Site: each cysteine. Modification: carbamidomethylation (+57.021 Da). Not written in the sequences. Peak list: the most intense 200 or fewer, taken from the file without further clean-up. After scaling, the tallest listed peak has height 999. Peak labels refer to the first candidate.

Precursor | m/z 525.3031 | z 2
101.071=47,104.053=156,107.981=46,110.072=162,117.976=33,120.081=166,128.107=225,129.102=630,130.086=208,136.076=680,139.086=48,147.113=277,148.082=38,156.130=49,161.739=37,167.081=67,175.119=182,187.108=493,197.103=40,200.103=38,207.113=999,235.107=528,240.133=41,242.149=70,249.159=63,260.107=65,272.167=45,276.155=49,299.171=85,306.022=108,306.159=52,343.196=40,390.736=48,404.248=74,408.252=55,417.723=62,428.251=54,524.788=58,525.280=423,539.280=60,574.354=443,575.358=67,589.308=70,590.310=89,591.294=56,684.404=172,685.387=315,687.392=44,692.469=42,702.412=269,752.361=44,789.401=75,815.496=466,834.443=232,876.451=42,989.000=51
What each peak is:
101.071 immonium Q
129.102 y1-H2O
130.086 y1-NH3
136.076 immonium Y
147.113 y1
207.113 a2
235.107 b2
242.149 internal IQ
276.155 y2
299.171 internal IQG
343.196 y6-NH3++
404.248 y3
408.252 y7++
428.251 internal GLKE
574.354 y5
575.358 y5 isotope
684.404 y6-H2O
685.387 y6-NH3
702.412 y6
815.496 y7
Candidate sequences:
1. AYIQGLKEK (confidence 99%)
Chemical formula: C48H80N12O14; Calculated monoisotopic mass: 1048.5917 Da; Error: -0.0 ppm; Share of listed intensity explained: 61%; Organism: Homo sapiens; Observed mass: 1048.592 Da; Stretches of unproven order: A1-Y2, G5-L6

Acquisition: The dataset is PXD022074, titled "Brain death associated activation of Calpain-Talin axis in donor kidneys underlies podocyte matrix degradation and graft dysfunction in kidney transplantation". Taxon: Homo sapiens. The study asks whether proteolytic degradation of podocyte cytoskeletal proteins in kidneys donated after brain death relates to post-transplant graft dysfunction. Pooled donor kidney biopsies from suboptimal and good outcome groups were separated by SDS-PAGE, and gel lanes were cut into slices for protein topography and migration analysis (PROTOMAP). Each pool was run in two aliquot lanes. Sample conditions: run type: fraction series; material: kidney cortex biopsy, pooled; fraction: gel slice 12. Enzyme used for proteolysis: trypsin. The peptides were measured on Q Exactive HF.